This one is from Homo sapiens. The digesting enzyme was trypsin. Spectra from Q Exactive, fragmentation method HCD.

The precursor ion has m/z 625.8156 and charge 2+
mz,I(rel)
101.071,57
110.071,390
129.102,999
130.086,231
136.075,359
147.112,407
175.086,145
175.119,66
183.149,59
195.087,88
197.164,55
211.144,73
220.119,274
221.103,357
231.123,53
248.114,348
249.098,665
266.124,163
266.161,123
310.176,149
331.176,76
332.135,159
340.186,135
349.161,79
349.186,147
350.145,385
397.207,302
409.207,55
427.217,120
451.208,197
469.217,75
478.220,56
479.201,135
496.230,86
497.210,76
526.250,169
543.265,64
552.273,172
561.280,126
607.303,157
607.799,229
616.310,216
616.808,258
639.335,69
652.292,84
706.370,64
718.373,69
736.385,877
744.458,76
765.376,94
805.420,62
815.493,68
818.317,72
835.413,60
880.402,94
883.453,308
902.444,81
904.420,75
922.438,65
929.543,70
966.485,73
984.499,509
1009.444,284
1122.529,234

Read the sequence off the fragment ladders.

The precursor appears at m/z 625.8156 with charge 2+; its neutral mass is 1249.617 Da.

Beginning at water plus a proton (19.018), read the y ions from the C-terminus:
y1 147.112: +128.094 = K
y(n) 349.186: +202.074 = a gap that fits A + M, or D + S (order open)
y(n) 652.292: +303.106 = residues left unassigned
y(n) 765.376: +113.084 = L/I
y(n) 880.402: +115.026 = D
y(n) 1009.444: +129.042 = E
y(n) 1122.529: +113.085 = L/I
MH+ minus the last y ion: 128.09 = K

That gives KLEDL[303.106 Da][202.074 Da]K; these steps do not settle the rest. Read L as L or I.

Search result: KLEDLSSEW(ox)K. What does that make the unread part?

Gap 303.106 -> SSE (303.107)
Gap 202.074 -> W(ox) (202.074)
Whole peptide: calculated 1249.619 Da, measured 1249.617.

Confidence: strong, 90%
What each peak is:
mz,ion
129.102,y(1)-H2O
147.112,y(1)
1009.444,y(8)
616.808,precursor-H2O 2+
1122.529,y(9)
130.086,y(1)-NH3
349.186,y(2)
880.402,y(7)
765.376,y(6)
652.292,y(5)
902.444,b(8)
331.176,y(2)-H2O
Probably co-isolated: QHTFPLESYK [z=2] - b(2) 266.124, y(2) 310.176, y(3) 397.207, y(4) 526.250, y(5) 639.335, y(6) 736.385, y(7) 883.453, y(8) 984.499